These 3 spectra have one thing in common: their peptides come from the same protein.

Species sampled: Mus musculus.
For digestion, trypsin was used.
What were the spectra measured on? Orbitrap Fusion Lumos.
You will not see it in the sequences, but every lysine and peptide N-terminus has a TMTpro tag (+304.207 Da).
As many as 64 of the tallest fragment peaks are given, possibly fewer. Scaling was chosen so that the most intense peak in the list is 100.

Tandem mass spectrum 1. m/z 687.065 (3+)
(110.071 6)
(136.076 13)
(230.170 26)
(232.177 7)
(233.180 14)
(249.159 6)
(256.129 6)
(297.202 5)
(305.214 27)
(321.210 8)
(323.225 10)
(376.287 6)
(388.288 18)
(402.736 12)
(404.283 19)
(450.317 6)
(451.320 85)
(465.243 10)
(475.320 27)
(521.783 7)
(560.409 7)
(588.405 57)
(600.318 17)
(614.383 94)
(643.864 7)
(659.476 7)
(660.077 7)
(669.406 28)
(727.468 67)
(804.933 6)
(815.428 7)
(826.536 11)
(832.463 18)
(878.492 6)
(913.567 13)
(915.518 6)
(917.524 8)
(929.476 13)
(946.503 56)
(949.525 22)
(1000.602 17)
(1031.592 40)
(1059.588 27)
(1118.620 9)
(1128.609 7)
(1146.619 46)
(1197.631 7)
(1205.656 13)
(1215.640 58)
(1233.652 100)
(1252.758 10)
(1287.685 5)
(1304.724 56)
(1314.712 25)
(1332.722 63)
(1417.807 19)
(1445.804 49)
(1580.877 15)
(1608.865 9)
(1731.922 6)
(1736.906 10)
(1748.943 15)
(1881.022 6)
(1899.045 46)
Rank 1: RNQENISSVLYK - 99%
Assigned peaks:
136.076: imm Y
305.214: cleaved tag
451.320: y1
465.243: b5-NH3++
521.783: b6-NH3++
614.383: y2
727.468: y3
804.933: b11++
815.428: b4-NH3
826.536: y4
832.463: b4
913.567: y5
929.476: b5-NH3
946.503: b5
1000.602: y6
1031.592: a6
1059.588: b6
1118.620: a7
1128.609: b7-H2O
1146.619: b7
1205.656: a8
1215.640: b8-H2O
1233.652: b8
1304.724: a9
1314.712: b9-H2O
1332.722: b9
1417.807: a10
1445.804: b10
1580.877: a11
1608.865: b11

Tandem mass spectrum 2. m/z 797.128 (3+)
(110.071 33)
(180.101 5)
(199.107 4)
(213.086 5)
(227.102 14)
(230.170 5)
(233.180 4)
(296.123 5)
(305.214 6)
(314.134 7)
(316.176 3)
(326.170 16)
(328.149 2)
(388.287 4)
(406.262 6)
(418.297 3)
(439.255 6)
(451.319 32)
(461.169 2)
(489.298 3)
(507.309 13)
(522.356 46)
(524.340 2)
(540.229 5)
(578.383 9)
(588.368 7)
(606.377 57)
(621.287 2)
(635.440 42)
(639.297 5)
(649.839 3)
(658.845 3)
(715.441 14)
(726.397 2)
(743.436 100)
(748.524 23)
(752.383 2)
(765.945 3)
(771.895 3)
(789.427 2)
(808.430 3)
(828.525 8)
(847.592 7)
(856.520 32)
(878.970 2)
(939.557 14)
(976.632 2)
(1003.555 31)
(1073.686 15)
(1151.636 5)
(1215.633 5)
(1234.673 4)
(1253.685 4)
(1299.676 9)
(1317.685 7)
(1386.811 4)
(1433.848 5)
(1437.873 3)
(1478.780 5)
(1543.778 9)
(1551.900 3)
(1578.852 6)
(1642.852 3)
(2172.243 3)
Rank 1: TTVHIM(+15.99)PDTPEVILAK - 99%
Assigned peaks:
110.071: imm H
199.107: internal-TP
213.086: internal-PD
227.102: internal-PE
296.123: internal-PDT-H2O
305.214: cleaved tag
314.134: internal-PDT
326.170: internal-PEV
328.149: internal-TPE
406.262: b1
439.255: internal-PEVI
451.319: y1
461.169: internal-M(+15.99)PDT
489.298: b2-H2O
507.309: b2
522.356: y2
540.229: internal-PDTPE
578.383: a3
588.368: b3-H2O
606.377: b3
635.440: y3
639.297: internal-PDTPEV
649.839: b9-H2O++
658.845: b9++
715.441: a4
743.436: b4
748.524: y4
771.895: b11++
828.525: a5
847.592: y5
856.520: b5
939.557: b6-CH4SO
976.632: y6
1003.555: b6
1073.686: y7
1151.636: b8-CH4SO
1215.633: b8
1386.811: y10
1478.780: b11-CH4SO

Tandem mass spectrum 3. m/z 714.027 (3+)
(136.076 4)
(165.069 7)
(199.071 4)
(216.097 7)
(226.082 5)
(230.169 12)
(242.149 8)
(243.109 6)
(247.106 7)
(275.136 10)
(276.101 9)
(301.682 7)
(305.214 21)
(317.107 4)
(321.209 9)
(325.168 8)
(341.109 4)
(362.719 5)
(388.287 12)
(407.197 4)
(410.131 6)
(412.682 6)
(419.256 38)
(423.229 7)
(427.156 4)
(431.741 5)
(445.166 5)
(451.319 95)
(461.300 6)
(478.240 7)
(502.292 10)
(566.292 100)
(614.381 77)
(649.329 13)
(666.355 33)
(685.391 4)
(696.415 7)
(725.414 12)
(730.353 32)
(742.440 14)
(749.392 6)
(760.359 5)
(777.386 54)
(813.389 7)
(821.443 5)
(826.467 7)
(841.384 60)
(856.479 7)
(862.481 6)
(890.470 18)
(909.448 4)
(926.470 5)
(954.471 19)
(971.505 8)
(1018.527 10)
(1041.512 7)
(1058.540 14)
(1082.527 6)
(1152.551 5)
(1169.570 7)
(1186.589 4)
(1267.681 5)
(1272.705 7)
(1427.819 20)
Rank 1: NM(+15.99)M(+15.99)QIQSDNQYK - 99%
Assigned peaks:
136.076: imm Y
216.097: internal-QS
242.149: internal-QI
243.109: internal-NQ
276.101: internal-M(+15.99)Q
305.214: cleaved tag
317.107: internal-SDN
419.256: b1
445.166: internal-QSDN
451.319: y1
502.292: b2-CH4SO
566.292: b2
614.381: y2
649.329: b3-CH4SO
725.414: y3-NH3
742.440: y3
777.386: b4-CH4SO
813.389: a4
841.384: b4
856.479: y4
890.470: b5-CH4SO
926.470: a5
954.471: b5
971.505: y5
1018.527: b6-CH4SO
1041.512: y6-NH3
1058.540: y6
1082.527: b6
1186.589: y7

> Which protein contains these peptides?
Nebulin (Neb, A0A571BF58).